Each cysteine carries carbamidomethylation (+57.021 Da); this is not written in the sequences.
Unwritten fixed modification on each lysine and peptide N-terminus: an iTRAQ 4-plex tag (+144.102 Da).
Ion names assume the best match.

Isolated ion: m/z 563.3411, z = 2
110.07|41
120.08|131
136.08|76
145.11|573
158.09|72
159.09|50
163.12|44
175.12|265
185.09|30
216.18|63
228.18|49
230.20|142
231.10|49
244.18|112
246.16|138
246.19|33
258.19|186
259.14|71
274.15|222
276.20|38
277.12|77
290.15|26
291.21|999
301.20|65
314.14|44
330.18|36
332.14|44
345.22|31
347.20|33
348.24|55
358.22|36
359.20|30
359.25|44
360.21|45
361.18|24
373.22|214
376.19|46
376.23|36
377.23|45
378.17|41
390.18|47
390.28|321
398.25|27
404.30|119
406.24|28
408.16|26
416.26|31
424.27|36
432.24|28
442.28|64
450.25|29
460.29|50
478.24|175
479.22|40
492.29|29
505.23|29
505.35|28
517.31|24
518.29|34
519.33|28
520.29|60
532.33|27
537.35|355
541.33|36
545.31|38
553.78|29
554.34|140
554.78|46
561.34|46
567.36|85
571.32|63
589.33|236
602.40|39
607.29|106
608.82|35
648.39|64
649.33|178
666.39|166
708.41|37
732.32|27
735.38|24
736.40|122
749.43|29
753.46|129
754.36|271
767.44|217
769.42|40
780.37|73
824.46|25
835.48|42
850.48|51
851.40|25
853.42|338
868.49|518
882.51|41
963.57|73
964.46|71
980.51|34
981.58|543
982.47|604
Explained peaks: [(291.21, "y1+"), (390.28, "y2+"), (537.35, "y3+"), (666.39, "y4+"), (767.44, "y5+"), (868.49, "y6+"), (258.19, "b1+"), (460.29, "b3+"), (589.33, "b4+"), (736.40, "b5+"), (648.39, "y4-H2O+"), (749.43, "y5-H2O+"), (850.48, "y6-H2O+"), (442.28, "b3-H2O+"), (571.32, "b4-H2O+"), (230.20, "a1+"), (561.34, "a4+"), (708.41, "a5+"), (554.34, "precursor-H2O++"), (314.14, "internal TTE-H2O"), (332.14, "internal TTE"), (376.19, "internal EFV"), (378.17, "internal TEF"), (479.22, "internal TTEF"), (120.08, "F immonium"), (145.11, "cleaved tag")]
Peptide: LTTEFVK
Assignment confidence: confident, 99%
Molecular formula: C47[13C]6H88N10[15N]2O14; Calculated monoisotopic mass: 1124.6685 Da; Intensity explained: 44%; Bond coverage: 6 of 6; Protein match: Mannosyl-oligosaccharide glucosidase (Mogs, Q80UM7); Position in protein: 167-173; Taxon: Mus musculus; Order taken from the database: none

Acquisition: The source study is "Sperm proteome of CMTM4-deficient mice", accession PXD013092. The sample is from Mus musculus. Sample details: material: sperm; itraq mix: Cmtm4 knockout and wild type. Digested with trypsin. Spectrometer: Q Exactive.